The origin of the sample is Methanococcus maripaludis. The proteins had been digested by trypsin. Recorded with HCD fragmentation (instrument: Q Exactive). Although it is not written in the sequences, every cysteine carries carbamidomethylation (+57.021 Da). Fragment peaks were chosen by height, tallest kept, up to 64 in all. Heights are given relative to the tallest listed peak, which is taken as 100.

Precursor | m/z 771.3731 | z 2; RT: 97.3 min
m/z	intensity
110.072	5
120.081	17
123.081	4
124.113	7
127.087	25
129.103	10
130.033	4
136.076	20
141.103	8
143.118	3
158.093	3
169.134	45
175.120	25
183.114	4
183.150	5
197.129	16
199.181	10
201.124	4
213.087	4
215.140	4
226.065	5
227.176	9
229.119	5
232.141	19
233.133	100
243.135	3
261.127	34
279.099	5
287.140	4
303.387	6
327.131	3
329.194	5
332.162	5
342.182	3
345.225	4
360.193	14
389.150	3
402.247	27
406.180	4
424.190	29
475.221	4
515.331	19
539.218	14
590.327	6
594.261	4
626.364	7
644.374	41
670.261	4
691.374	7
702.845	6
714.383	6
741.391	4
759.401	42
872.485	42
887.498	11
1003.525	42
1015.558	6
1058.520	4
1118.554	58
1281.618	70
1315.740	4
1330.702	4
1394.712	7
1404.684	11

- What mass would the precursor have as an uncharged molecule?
  1540.732 Da, where the mass equals 2 times (m/z − 1.00728).

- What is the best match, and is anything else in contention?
  1. M[Oxidation]LYDMLDELGIGR: 99%

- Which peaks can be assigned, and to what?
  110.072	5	unknown
120.081	17	unknown
123.081	4	unknown
124.113	7	unknown
127.087	25	unknown
129.103	10	unknown
130.033	4	unknown
136.076	20	Y immonium
141.103	8	unknown
143.118	3	unknown
158.093	3	y1-NH3
169.134	45	unknown
175.120	25	y1
183.114	4	unknown
183.150	5	unknown
197.129	16	b2-CH4SO
199.181	10	unknown
201.124	4	LD-CO internal
213.087	4	unknown
215.140	4	EL-CO internal
226.065	5	unknown
227.176	9	unknown
229.119	5	LD internal
232.141	19	y2
233.133	100	a2
243.135	3	EL internal
261.127	34	b2
279.099	5	YD internal
287.140	4	unknown
303.387	6	unknown
327.131	3	unknown
329.194	5	unknown
332.162	5	unknown
342.182	3	unknown
345.225	4	y3
360.193	14	b3-CH4SO
389.150	3	unknown
402.247	27	y4
406.180	4	b3-H2O
424.190	29	b3
475.221	4	b4-CH4SO
515.331	19	y5
539.218	14	b4
590.327	6	unknown
594.261	4	unknown
626.364	7	y6-H2O
644.374	41	y6
670.261	4	b5
691.374	7	unknown
702.845	6	unknown
714.383	6	unknown
741.391	4	y7-H2O
759.401	42	y7
872.485	42	y8
887.498	11	unknown
1003.525	42	y9
1015.558	6	unknown
1058.520	4	unknown
1118.554	58	y10
1281.618	70	y11
1315.740	4	unknown
1330.702	4	unknown
1394.712	7	y12
1404.684	11	unknown

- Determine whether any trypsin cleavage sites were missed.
  Missed sites: 0.

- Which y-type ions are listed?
  y1, y2, y3, y4, y5, y6, y7, y8, y9, y10, y11 and y12.

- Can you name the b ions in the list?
  b2, b3, b4 and b5.